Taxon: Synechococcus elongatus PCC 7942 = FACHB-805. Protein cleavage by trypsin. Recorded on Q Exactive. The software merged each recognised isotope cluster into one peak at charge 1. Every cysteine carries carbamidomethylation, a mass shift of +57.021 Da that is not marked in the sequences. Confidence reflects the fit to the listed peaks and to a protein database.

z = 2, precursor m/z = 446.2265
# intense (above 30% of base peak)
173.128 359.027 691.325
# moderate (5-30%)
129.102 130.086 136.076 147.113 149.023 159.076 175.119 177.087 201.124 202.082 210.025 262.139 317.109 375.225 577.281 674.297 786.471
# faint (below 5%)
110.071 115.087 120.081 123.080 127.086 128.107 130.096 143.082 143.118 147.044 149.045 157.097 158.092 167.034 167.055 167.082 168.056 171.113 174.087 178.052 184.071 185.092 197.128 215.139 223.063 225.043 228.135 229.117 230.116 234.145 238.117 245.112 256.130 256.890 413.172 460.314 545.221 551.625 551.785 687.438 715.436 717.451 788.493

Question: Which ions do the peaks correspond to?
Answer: y1 +K = 147.113 | y2 +D = 262.139 | y3 +L = 375.225 | y5 +SD = 577.281 | y6 +N = 691.325 | b2 +SL = 201.124 | y1-18 = 129.102 | y1-17 = 130.086 | y2-17 = 245.112 | y6-17 = 674.297 | a2 = 173.128 | internal-NS-28 = 174.087 | internal-NS-18 = 184.071 | internal-NS = 202.082 | internal-LN = 228.135 | internal-DL = 229.117 | internal-NSD = 317.109

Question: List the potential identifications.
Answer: SLNSDLDK (98%)

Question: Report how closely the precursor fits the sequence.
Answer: The error is +4.4 ppm, given a calculated m/z of 446.2245.